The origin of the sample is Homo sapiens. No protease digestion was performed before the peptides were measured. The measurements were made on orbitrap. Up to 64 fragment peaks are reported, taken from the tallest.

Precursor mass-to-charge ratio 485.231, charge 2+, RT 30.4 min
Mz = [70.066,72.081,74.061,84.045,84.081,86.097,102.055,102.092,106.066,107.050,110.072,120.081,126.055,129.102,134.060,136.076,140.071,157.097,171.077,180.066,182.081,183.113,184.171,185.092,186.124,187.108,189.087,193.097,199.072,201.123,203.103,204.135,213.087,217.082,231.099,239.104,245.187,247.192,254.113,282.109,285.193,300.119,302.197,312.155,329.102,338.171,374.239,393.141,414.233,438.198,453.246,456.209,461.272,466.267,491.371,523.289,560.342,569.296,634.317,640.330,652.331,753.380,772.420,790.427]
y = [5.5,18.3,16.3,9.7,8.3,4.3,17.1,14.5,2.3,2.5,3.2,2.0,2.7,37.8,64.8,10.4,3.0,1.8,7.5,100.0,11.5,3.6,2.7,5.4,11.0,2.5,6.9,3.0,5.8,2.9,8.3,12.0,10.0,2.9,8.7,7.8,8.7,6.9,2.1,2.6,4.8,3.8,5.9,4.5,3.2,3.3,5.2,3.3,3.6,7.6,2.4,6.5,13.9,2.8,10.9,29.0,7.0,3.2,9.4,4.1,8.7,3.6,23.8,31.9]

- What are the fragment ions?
  182.081 = y1; 239.104 = y2; 338.171 = y3; 466.267 = y4; 523.289 = y5; 652.331 = y6; 753.380 = y7; 217.082 = b2; 634.317 = y6-H2O; 199.072 = b2-H2O; 300.119 = b3-H2O; 102.055 = a1; 189.087 = a2; 285.193 = internal GKV; 414.233 = internal EGKV; 72.081 = immonium V; 74.061 = immonium T; 84.045 = immonium E-H2O; 84.081 = immonium K-NH3; 136.076 = immonium Y

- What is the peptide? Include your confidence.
  ESTEGKVGY 99%

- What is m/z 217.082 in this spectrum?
  Ion b2 is the peak at m/z 217.082: the first 2 residues (ES), charge 1+.

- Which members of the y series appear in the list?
  y1, y2, y3, y4, y5, y6 and y7.

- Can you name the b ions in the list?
  b2.

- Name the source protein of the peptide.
  U4/U6 small nuclear ribonucleoprotein Prp31 (PRPF31, Q8WWY3), residues 310 to 318.